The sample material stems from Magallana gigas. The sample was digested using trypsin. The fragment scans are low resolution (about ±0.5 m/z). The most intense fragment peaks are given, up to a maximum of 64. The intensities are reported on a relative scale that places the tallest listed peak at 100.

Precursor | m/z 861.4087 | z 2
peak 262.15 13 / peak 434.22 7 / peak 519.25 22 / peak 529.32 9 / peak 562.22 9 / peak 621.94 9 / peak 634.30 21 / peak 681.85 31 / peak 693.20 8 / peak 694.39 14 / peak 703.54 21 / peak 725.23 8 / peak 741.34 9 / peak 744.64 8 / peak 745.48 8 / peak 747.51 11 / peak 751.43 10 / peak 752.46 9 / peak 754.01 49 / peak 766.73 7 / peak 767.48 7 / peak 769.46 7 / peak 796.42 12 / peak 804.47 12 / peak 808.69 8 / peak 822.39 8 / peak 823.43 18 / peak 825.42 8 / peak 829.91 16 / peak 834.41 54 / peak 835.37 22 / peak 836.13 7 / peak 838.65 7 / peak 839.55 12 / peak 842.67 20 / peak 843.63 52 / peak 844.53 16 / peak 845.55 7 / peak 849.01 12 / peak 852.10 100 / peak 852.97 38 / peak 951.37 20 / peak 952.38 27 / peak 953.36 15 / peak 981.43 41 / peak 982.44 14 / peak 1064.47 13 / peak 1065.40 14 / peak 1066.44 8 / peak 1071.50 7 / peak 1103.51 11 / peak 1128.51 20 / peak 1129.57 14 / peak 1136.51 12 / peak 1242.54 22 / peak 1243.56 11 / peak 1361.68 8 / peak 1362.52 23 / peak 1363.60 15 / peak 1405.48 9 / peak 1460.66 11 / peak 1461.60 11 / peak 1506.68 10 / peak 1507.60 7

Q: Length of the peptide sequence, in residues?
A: The peptide has 14 residues.

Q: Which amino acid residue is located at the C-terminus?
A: Arginine, R.

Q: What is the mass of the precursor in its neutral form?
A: 1720.803 Da, where the mass equals 2 times (m/z − 1.00728).

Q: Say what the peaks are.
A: 262.15 -> y2, 519.25 -> y4, 634.30 -> y5, 747.51 -> y6, 834.41 -> y7, 981.43 -> y8, 1128.51 -> y9, 1242.54 -> y10, 621.94 -> y10^2, 703.54 -> y11^2, 1506.68 -> y12, 754.01 -> y12^2, 741.34 -> b6, 1460.66 -> b12, 1071.50 -> b9-NH3, 852.10 -> precursor-H2O^2, 835.37 -> y7 iso1, 982.44 -> y8 iso1, 1129.57 -> y9 iso1, 1243.56 -> y10 iso1, 1461.60 -> b12 iso1, 1507.60 -> y12 iso1

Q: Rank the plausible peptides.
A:
  SQTYNFFSIDKESR (0.99)

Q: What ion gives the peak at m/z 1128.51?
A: At m/z 1128.51 the ion is y9, which denotes the last 9 residues (FFSIDKESR), charge 1+.

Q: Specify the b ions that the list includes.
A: b6 and b12.